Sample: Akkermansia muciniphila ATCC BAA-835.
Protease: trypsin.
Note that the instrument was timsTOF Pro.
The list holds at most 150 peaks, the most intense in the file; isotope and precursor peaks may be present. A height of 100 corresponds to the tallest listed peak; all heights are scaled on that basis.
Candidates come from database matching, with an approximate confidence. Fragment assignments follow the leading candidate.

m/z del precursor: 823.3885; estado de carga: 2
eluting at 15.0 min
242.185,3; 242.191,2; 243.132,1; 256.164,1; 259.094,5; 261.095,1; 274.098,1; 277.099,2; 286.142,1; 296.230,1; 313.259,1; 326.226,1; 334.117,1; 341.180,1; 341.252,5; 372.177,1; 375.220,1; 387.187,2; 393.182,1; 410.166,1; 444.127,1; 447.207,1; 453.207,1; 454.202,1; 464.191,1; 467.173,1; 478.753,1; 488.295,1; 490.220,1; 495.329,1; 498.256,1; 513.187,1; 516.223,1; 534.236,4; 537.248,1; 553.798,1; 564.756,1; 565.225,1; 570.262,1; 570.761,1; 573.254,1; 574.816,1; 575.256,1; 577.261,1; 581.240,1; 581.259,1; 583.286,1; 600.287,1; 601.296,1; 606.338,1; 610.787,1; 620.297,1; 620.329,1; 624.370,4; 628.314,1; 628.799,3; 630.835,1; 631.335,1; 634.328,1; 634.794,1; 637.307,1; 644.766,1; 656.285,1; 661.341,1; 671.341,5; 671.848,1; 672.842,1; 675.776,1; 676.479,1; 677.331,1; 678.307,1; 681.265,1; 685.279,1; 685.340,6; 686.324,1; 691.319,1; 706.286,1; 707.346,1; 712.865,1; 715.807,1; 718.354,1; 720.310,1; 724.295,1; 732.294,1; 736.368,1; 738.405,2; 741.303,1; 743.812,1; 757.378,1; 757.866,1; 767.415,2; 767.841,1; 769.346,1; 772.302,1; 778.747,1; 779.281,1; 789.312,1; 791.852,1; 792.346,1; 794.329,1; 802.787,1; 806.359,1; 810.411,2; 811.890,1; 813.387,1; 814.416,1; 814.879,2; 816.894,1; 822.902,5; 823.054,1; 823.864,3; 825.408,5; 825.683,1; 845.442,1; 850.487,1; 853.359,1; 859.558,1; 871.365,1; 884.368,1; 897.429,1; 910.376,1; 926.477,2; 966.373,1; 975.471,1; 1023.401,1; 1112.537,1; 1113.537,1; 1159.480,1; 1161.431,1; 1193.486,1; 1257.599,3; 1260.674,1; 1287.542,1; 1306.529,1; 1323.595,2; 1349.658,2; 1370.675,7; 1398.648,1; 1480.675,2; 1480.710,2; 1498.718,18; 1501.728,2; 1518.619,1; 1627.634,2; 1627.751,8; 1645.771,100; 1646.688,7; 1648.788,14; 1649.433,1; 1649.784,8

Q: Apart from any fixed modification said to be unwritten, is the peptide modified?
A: No, none to report.

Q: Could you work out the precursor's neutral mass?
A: 1644.762 Da, which is the difference m/z − 1.00728 multiplied by 2.

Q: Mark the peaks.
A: 277.10 y2; 447.21 y4; 534.24 y5; 720.31 y7; 242.19 b2; 341.25 b3; 495.33 b5; 624.37 b6; 738.41 b8; 926.48 b10; 1112.54 b12; 600.29 b13²⁺; 628.80 b14²⁺; 685.34 b15²⁺; 1498.72 b16; 259.09 y2-H2O; 372.18 y3-H2O; 516.22 y5-H2O; 620.30 b14-NH3²⁺; 1480.71 b16-H2O; 313.26 a3; 814.88 parent-NH3²⁺; 1645.77 parent; 387.19 internal ESGL; 1113.54 b12 iso1

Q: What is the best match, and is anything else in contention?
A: LKVPGEGGGMGESGLEE [very strong, 99%]

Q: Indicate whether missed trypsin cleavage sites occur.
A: 1 in total, after K2.